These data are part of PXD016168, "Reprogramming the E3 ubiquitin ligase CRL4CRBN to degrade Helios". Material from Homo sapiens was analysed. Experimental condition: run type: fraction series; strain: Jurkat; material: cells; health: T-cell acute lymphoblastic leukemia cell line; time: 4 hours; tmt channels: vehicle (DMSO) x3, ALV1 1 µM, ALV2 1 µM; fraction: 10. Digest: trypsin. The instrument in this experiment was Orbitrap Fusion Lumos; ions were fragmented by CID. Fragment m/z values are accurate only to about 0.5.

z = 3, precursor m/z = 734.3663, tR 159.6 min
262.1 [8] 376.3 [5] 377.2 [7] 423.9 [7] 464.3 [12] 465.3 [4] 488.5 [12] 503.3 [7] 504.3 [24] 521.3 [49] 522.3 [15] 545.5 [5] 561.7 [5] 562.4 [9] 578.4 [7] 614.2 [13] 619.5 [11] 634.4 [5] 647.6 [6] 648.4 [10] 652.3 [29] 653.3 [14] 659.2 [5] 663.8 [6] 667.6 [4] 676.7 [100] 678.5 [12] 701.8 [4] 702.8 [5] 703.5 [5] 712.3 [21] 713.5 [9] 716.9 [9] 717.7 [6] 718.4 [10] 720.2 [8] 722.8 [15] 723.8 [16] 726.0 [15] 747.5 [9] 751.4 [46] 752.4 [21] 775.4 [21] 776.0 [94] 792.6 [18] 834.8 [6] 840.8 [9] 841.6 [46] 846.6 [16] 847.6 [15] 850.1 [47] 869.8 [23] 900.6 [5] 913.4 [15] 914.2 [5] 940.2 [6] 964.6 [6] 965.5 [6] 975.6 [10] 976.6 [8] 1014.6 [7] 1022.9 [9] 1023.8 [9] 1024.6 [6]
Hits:
1. [+229.1629]-TTIMAVEFDGGVVMGSDSR | 99%
Precursor mass error: +2.9 ppm; Share of listed intensity explained: 53%; Backbone bonds with an ion: 12 of 18; Protein match: Proteasome subunit beta type-9 (PSMB9, P28065); Precursor neutral mass: 2200.077 Da; Cleavage: one end was not made by the enzyme; Order not shown by the fragments: T1-I3, M4-A5, F8-D9, S18-R19
Interpreted peaks: y2 at 262.1, y7++ at 376.3, y3 at 377.2, y4 at 464.3, y4 isotope at 465.3, b7++ at 488.5, y5-H2O at 503.3, y5-NH3 at 504.3, y5 at 521.3, y5 isotope at 522.3, b3 at 545.5, y12++ at 614.2, b9++ at 619.5, y6-H2O at 634.4, y6 at 652.3, y6 isotope at 653.3, b11++ at 676.7, y13++ at 678.5, b12-H2O++ at 716.9, b12++ at 726.0, b5 at 747.5, y7 at 751.4, y7 isotope at 752.4, b13++ at 775.4, b14++ at 840.8, b6 at 846.6, b15++ at 869.8, y10 at 964.6, b7 at 975.6